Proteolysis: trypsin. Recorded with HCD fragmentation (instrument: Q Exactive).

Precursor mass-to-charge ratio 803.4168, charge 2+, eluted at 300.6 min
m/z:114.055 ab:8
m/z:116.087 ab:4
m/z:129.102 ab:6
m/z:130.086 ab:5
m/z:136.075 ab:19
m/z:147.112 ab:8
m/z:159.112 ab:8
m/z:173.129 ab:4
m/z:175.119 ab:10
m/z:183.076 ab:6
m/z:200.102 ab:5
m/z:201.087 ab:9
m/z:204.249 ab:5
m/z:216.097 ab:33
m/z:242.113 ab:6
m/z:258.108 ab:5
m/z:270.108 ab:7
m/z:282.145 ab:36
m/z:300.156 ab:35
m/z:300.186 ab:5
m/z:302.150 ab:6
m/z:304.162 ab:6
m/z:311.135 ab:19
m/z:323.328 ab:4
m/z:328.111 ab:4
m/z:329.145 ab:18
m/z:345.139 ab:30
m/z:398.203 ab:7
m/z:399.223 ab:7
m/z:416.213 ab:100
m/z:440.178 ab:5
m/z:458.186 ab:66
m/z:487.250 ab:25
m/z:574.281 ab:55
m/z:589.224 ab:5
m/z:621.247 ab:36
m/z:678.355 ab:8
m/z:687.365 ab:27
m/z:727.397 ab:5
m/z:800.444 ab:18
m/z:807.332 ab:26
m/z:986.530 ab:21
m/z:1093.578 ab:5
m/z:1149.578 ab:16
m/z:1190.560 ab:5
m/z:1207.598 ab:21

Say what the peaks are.
175.119 -> y1 +R | 304.162 -> y2 +E | 678.355 -> y5 +NFL | 1093.578 -> y9 | 1207.598 -> y10 +N | 114.055 -> b1 +[+42.0106]-A | 201.087 -> b2 +S | 300.156 -> b3 +V | 399.223 -> b4 +V | 183.076 -> b2-H2O | 282.145 -> b3-H2O | 416.213 -> int. TNTV

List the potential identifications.
[+42.0106]-ASVVNTNTVNFLER, probability 0.99

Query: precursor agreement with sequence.
The m/z calculates to 803.4152, so the error is +2.0 ppm.

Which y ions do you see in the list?
y1, y2, y5, y9 and y10.

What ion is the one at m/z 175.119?
Ion: y1. m/z: 175.119. Corresponds to the last residue (R), charge 1+.